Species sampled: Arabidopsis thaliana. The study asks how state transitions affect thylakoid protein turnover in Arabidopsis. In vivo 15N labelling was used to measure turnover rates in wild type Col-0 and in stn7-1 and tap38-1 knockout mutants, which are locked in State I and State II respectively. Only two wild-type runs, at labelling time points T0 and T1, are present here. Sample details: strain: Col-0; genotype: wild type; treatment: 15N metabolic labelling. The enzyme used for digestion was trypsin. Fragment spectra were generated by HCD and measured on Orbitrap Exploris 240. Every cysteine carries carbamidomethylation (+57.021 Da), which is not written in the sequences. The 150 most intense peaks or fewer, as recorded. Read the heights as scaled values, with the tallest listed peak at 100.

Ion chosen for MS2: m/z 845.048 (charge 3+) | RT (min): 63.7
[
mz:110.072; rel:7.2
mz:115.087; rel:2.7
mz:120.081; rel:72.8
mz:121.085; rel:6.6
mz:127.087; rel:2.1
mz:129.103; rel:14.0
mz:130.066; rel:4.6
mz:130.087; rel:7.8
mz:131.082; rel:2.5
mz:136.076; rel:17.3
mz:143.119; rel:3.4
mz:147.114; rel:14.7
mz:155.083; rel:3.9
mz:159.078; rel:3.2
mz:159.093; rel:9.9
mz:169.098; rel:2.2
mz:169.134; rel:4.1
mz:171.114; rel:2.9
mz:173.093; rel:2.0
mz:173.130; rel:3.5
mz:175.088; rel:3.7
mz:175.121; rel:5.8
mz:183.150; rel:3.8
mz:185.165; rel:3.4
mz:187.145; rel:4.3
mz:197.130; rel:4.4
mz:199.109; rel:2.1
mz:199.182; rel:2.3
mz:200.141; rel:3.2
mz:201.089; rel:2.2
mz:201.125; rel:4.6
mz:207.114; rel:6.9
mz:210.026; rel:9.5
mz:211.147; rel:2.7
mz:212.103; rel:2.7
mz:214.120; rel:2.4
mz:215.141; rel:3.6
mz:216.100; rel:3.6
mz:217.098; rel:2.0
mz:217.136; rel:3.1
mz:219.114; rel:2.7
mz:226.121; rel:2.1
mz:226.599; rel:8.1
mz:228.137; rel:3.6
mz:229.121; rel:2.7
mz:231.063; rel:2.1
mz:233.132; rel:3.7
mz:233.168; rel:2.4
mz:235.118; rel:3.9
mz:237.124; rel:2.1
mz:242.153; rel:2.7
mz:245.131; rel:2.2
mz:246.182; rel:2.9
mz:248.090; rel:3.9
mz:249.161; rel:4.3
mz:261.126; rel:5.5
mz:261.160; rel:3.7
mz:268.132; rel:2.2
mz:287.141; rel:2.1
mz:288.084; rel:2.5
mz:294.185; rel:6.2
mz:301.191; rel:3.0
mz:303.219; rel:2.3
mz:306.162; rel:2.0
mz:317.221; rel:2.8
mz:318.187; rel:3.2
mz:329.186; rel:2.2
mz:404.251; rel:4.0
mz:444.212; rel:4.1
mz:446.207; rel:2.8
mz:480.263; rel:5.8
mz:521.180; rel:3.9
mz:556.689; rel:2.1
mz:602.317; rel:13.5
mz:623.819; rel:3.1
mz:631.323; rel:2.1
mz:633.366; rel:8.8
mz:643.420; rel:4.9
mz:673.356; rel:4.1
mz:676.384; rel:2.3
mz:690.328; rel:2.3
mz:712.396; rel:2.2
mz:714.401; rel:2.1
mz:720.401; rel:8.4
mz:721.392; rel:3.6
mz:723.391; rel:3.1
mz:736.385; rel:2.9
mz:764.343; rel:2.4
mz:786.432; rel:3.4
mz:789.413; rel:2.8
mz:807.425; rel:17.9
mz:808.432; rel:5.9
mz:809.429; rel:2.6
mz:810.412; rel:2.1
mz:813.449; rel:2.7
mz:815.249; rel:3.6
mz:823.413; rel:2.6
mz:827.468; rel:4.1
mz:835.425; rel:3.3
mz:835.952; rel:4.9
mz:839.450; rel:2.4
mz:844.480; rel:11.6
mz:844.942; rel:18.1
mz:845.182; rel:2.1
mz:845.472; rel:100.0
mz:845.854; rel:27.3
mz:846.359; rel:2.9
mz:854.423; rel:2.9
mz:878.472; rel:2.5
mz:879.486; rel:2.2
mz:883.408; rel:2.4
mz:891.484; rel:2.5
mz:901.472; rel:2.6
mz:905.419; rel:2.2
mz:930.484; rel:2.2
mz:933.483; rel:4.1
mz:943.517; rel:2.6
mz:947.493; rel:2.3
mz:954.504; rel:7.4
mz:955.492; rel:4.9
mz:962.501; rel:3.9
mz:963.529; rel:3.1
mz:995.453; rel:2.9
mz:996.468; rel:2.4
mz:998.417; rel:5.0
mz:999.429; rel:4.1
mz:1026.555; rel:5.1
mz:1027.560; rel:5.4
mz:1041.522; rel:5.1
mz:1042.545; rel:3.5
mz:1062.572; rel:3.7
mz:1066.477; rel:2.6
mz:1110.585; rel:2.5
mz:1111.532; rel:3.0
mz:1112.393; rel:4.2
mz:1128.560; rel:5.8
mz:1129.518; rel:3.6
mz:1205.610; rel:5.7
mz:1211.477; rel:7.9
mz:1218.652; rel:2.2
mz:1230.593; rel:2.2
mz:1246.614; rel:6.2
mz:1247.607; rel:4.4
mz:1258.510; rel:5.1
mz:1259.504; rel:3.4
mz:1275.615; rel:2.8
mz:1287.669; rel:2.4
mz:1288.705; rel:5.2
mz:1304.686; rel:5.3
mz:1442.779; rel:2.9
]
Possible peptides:
1. LGFYSGEEDMEFSSFSSGTASAVK - 0.99
Share of listed intensity explained: 30%
Cleavages seen: 14 of 23
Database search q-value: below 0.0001
Observed mass: 2532.122 Da
Stretches of unproven order: L1-G2, Y4-D9, M10-E11, G18-A20
Peak annotations: 120.081: imm F, 121.085: imm F isotope, 129.103: y1-H2O, 130.087: y1-NH3, 136.076: imm Y, 143.119: a2, 147.114: y1, 171.114: b2, 246.182: y2, 317.221: y3, 318.187: b3, 329.186: int(ASAV), 404.251: y4, 633.366: y7, 720.401: y8, 789.413: y9-H2O, 807.425: y9, 808.432: y9 isotope, 809.429: y9 2nd isotope, 954.504: y10, 998.417: b9, 999.429: b9 isotope, 1041.522: y11, 1111.532: y12-NH3, 1128.560: y12, 1258.510: b11, 1259.504: b11 isotope, 1275.615: y13